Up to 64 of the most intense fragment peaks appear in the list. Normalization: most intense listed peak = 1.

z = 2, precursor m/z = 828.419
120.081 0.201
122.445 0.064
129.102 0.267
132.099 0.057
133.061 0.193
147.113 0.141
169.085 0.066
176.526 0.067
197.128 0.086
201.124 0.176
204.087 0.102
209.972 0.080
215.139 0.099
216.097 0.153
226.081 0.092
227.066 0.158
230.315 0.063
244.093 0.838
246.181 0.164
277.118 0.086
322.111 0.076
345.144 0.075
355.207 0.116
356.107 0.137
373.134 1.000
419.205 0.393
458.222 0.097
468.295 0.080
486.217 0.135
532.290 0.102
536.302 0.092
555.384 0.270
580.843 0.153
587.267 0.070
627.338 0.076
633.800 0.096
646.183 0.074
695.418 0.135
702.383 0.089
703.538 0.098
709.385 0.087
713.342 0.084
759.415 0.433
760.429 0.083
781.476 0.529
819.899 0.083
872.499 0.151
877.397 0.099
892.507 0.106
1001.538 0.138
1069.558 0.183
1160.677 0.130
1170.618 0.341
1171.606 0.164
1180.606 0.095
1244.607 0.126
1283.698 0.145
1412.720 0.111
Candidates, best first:
1. DQELTC[Carbamidomethyl]QPEPLVVK (confidence 0.99)
Modifications: carbamidomethylation on C6; Molecular formula: C71H118N18O25S; Calculated mass: 1654.8236 Da; Share of listed intensity explained: 55%; Neutral mass: 1654.823 Da; Order not fixed by the main ion series: D1-Q2, C6-Q7, P8-E9, P10-V12
Ion assignments: 129.10 is y1-H2O; 147.11 is y1; 197.13 is int(LT-H2O); 215.14 is int(LT); 216.10 is a2; 226.08 is b2-H2O; 227.07 is b2-NH3; 244.09 is b2; 246.18 is y2; 345.14 is a3; 356.11 is b3-NH3; 373.13 is b3; 458.22 is a4; 486.22 is b4; 555.38 is y5; 587.27 is b5; 781.48 is y7; 819.90 is precursor-NH3^2; 892.51 is y8-NH3; 1069.56 is y9; 1170.62 is y10; 1283.70 is y11; 1412.72 is y12

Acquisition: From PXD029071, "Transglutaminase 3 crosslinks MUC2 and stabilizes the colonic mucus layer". The sample was sourced from Mus musculus. Sample conditions: strain: C57BL/6N; material: colonic mucus, MUC2 gel band; genotype: wild type. The sample was digested using trypsin. Recorded on Q Exactive HF.